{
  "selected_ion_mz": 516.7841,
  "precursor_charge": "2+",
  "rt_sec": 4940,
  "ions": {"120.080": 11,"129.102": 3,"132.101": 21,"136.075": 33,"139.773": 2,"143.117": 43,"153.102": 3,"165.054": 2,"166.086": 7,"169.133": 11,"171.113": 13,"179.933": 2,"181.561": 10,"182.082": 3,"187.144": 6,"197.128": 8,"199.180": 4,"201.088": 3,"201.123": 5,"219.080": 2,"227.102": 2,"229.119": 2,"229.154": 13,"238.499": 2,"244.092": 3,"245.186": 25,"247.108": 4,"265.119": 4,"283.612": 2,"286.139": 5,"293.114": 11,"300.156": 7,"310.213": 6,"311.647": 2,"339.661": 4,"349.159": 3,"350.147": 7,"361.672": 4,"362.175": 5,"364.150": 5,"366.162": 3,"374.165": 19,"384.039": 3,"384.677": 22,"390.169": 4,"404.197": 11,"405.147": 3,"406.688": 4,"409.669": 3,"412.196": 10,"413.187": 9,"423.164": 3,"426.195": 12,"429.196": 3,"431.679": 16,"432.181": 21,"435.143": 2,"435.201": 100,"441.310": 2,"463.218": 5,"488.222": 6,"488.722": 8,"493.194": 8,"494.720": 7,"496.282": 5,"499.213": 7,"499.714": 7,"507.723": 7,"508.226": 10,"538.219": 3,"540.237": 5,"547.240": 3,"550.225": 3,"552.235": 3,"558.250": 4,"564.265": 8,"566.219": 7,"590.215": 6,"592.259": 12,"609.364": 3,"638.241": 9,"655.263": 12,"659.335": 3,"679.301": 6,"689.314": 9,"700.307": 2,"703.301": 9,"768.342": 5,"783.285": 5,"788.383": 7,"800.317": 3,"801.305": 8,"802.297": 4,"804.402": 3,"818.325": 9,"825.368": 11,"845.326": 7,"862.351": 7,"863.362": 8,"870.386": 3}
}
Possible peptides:
  VAEYEPVLI - 99%
Modifications: none
Molecular formula: C49H77N9O15
Calculated monoisotopic mass: 1031.5539 Da
Bond coverage: 7 of 8
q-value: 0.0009
Taxon: Homo sapiens
Measured neutral mass: 1031.554 Da
Fragment ions: {"132.10": "y1", "136.08": "imm(Y)", "143.12": "a2", "153.10": "b2-H2O", "171.11": "b2", "245.19": "y2", "300.16": "b3", "310.21": "int(PVL)", "364.15": "int(AEY)", "441.31": "y4", "463.22": "b4", "493.19": "int(AEYE)", "564.27": "a5", "592.26": "b5", "689.31": "b6", "788.38": "b7"}

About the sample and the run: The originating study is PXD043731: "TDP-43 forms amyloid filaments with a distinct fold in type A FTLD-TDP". The sample was sourced from Homo sapiens. Protease used: chymotrypsin. Mass spectrometer Orbitrap Eclipse, fragmentation HCD.